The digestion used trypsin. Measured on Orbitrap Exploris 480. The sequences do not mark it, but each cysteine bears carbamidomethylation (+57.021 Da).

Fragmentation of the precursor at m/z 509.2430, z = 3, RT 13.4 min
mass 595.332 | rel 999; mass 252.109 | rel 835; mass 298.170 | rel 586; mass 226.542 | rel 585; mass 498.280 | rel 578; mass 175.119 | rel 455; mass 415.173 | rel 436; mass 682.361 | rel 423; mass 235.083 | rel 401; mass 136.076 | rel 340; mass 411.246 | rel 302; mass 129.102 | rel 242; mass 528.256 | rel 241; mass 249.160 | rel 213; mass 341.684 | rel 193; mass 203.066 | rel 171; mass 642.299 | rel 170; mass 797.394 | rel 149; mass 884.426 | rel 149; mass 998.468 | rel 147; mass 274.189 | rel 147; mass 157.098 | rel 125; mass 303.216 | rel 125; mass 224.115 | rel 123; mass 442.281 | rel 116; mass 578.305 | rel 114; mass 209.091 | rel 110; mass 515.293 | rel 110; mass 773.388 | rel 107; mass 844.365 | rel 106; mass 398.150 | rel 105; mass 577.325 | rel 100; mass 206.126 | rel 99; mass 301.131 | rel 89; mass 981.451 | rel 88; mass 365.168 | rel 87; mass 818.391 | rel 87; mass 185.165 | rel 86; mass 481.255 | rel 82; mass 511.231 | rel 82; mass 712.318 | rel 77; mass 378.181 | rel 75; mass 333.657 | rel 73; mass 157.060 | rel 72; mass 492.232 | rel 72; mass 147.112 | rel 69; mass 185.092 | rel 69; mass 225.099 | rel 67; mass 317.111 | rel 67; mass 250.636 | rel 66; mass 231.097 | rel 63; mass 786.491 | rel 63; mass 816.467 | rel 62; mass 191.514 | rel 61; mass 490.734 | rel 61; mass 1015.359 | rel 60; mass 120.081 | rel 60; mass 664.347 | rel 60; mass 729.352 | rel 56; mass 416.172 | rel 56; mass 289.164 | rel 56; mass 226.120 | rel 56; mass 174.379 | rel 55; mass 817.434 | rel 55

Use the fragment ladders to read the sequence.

Precursor neutral mass is 1524.707 Da (m/z 509.2430, charge state 3+).

Starting from water plus a proton (19.018), the y series reads from the C-terminus:
y1 175.119: +156.101 = R
y2 274.189: +99.070 = V
y3 411.246: +137.057 = H
y4 498.280: +87.034 = S
y5 595.332: +97.052 = P
y6 682.361: +87.029 = S
y7 797.394: +115.033 = D
y8 884.426: +87.032 = S
y9 998.468: +114.042 = N
Step from the last y ion to MH+: 527.25 = a stretch of undetermined residues

Beginning at a proton (1.007), read the b ions from the N-terminus:
b2 252.109: +251.102 = a gap that may be H + N (this step gives no order)
b3 415.173: +163.064 = Y
b4 528.256: +113.083 = L/I
b5 642.299: +114.043 = N
b7 844.365: +202.066 = a gap that may be A + M, or D + S (this step gives no order)

So far the sequence reads (251.102 Da)YLNSDSPSHVR, with masses in place of the unread parts. Read L as L or I.

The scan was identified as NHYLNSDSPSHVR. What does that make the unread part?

Gap 251.102 -> NH (251.102)
Calculated mass 1524.707 Da; observed 1524.707 Da.

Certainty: 0.99
Marked peaks: 136.076 is immonium Y | 157.098 is int(SP-CO) | 175.119 is y1 | 185.092 is int(SP) | 203.066 is int(SD) | 206.126 is y3^2 | 224.115 is a2 | 225.099 is int(SH) | 235.083 is b2-NH3 | 252.109 is b2 | 274.189 is y2 | 289.164 is y5-H2O^2 | 298.170 is y5^2 | 301.131 is int(HY) | 317.111 is int(NSD) | 341.684 is y6^2 | 365.168 is b6^2 | 398.150 is b3-NH3 | 411.246 is y3 | 415.173 is b3 | 481.255 is y4-NH3 | 490.734 is y9-H2O^2 | 498.280 is y4 | 511.231 is b4-NH3 | 528.256 is b4 | 577.325 is y5-H2O | 578.305 is y5-NH3 | 595.332 is y5 | 642.299 is b5 | 664.347 is y6-H2O | 682.361 is y6 | 797.394 is y7 | 844.365 is b7 | 884.426 is y8 | 981.451 is y9-NH3 | 998.468 is y9